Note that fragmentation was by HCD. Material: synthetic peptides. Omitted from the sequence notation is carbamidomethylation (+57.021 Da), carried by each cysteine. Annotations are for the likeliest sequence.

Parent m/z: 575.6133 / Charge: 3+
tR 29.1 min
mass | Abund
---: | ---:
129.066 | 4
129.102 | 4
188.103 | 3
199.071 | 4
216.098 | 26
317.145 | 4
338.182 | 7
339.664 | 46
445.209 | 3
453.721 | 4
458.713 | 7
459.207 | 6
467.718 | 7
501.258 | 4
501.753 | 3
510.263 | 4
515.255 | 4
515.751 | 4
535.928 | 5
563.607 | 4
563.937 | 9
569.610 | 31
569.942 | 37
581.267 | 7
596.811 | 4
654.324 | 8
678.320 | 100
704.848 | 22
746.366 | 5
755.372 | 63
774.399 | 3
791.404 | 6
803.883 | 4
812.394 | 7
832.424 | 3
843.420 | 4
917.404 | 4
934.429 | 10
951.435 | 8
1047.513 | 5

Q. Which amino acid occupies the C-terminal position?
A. R, that is, arginine.

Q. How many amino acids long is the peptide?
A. Its length is 14 residues.

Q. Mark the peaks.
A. 338.182 -> y2; 581.267 -> y4; 678.320 -> y5; 339.664 -> y5++; 791.404 -> y6; 951.435 -> y7; 596.811 -> y9++; 654.324 -> y10++; 704.848 -> y11++; 755.372 -> y12++; 812.394 -> y13++; 216.098 -> b2; 317.145 -> b3; 774.399 -> b7; 934.429 -> b8; 467.718 -> b8++; 1047.513 -> b9; 746.366 -> y12-H2O++; 803.883 -> y13-NH3++; 199.071 -> b2-NH3; 917.404 -> b8-NH3; 458.713 -> b8-H2O++; 459.207 -> b8-NH3++; 515.255 -> b9-H2O++; 515.751 -> b9-NH3++; 188.103 -> a2; 569.610 -> precursor-H2O+++; 569.942 -> precursor-NH3+++

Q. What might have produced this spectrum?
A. {"TNTTDKICIPNEYR": "high"}

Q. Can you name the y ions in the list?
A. y2, y4, y5, y6, y7, y9, y10, y11, y12 and y13.